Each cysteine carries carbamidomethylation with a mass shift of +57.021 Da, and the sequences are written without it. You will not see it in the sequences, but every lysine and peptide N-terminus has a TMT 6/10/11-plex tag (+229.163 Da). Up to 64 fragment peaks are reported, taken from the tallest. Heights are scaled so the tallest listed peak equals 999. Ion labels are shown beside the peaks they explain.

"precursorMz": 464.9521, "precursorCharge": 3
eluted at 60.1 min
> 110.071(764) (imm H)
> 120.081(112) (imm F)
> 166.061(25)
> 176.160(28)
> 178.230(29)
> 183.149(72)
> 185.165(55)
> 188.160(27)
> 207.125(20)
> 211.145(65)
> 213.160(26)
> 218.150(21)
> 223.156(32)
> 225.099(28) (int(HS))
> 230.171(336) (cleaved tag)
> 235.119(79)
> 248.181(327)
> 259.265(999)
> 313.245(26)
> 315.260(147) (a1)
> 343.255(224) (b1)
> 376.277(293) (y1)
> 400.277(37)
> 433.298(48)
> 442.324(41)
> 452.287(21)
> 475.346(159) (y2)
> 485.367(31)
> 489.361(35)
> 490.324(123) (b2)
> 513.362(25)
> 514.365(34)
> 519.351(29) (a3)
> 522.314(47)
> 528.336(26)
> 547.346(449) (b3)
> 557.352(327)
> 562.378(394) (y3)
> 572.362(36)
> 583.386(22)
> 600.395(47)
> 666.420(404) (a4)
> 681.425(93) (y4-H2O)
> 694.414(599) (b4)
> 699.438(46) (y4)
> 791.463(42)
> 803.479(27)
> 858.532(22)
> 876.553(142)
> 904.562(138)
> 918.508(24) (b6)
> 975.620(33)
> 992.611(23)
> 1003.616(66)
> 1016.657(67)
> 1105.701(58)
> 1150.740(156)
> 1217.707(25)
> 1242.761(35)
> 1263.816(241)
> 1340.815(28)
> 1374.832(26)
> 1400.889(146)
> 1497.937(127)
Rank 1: LFGFHSVK
ID confidence: near certain, 99%
Calculated monoisotopic mass: 1391.8331 Da
Mass error: +1.0 ppm
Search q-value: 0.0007
Protein's organism: Bacillus subtilis
Neutral mass: 1391.834 Da

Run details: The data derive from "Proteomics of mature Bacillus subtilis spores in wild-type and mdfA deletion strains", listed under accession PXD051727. Species: Bacillus subtilis PY79. Conditions of this sample: strain: PY79; material: mature spores; extract: high pH reversed-phase peptide fraction; fraction: 8. The protease here was trypsin. Spectra were acquired on Orbitrap Fusion.